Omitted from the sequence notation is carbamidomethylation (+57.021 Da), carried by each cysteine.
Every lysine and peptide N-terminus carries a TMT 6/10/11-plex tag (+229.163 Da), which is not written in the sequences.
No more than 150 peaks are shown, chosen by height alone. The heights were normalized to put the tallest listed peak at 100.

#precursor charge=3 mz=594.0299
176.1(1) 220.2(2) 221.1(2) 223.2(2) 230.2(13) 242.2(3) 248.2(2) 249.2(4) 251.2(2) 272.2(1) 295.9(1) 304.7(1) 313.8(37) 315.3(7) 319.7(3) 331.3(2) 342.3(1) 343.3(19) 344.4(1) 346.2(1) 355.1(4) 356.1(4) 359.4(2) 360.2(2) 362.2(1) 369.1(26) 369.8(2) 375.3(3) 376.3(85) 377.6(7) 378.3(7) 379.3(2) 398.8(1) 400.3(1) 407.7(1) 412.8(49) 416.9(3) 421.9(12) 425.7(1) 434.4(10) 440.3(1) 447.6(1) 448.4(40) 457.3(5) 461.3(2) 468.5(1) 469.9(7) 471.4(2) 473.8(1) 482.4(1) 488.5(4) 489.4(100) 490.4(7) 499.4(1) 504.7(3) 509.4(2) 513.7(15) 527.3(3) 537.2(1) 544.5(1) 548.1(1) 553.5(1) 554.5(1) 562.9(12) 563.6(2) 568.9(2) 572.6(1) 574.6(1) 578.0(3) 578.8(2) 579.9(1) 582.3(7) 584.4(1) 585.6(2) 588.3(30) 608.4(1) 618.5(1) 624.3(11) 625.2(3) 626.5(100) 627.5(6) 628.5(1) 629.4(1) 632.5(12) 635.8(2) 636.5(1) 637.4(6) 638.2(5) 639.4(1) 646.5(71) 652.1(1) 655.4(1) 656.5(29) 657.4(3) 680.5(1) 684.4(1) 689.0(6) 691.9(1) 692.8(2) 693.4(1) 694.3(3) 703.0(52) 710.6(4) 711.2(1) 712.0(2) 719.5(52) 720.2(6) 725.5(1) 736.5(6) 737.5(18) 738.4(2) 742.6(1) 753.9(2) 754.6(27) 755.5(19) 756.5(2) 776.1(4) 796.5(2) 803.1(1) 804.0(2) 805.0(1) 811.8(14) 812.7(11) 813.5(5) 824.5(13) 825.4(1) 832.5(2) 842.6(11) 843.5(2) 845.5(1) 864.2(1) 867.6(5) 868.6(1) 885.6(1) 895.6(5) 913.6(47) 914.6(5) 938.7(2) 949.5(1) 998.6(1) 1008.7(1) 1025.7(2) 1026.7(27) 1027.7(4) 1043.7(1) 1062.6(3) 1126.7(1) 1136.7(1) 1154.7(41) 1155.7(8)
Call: LPSEVSALQHLK 0.99
Mods: only the fixed ones
Elemental formula: C75[13C]8H140N18[15N]2O22
Error: +1.0 ppm
Protein match: Leucine-rich repeat-containing protein 20 (LRRC20, Q8TCA0)
Protein positions: 89-100
Species: Homo sapiens
Precursor neutral mass: 1779.068 Da
Labelled peaks: y(3) at 626.5 | y(2) at 489.4 | y(1) at 376.3 | b(10)²⁺ at 646.5 | b(11)²⁺ at 703.0 | y(11)²⁺ at 719.5 | b(6)-H2O²⁺ at 412.8 | b(7) at 913.6 | b(9) at 1154.7 | b(7)-H2O²⁺ at 448.4 | y(6)³⁺ or y(3)²⁺ at 313.8 | precursor-H2O³⁺ at 588.3 | b(4) at 656.5 | b(8) at 1026.7 | y(4) at 754.6 | b(1) at 343.3 | b(5)-H2O or y(4)-NH3 at 737.5 | y(7)²⁺ or b(8)²⁺ at 513.7 | b(6)-H2O at 824.5 | y(8)²⁺ at 562.9 | b(6)²⁺ at 421.9 | b(6) at 842.6 | y(5)²⁺ at 434.4 | b(9) M+1 at 1155.7 | y(6)²⁺ at 469.9 | a(1) at 315.3 | y(2) M+1 at 490.4 | y(4)-H2O at 736.5 | y(5) at 867.6 | b(7)²⁺ at 457.3 | b(7) M+1 at 914.6 | b(8) M+1 at 1027.7 | b(9)²⁺ at 578.0 | b(4) M+1 at 657.4 | b(3) at 527.3 | y(7) at 1025.7 | b(6) M+1 at 843.5 | b(6)-H2O M+1 at 825.4 | y(5) M+1 at 868.6

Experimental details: Organism(s): Homo sapiens. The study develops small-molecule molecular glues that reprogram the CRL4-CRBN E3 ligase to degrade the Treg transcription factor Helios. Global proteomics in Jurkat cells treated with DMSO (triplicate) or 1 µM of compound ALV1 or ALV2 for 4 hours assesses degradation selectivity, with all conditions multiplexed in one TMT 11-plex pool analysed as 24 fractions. Sample conditions: run type: fraction series; strain: Jurkat; material: cells; health: T-cell acute lymphoblastic leukemia cell line; time: 4 hours; tmt channels: vehicle (DMSO) x3, ALV1 1 µM, ALV2 1 µM; fraction: 8. Digestion enzyme: trypsin. Run on Orbitrap Fusion Lumos, fragmented with CID. MS2 resolution: low (0.5 m/z tolerance).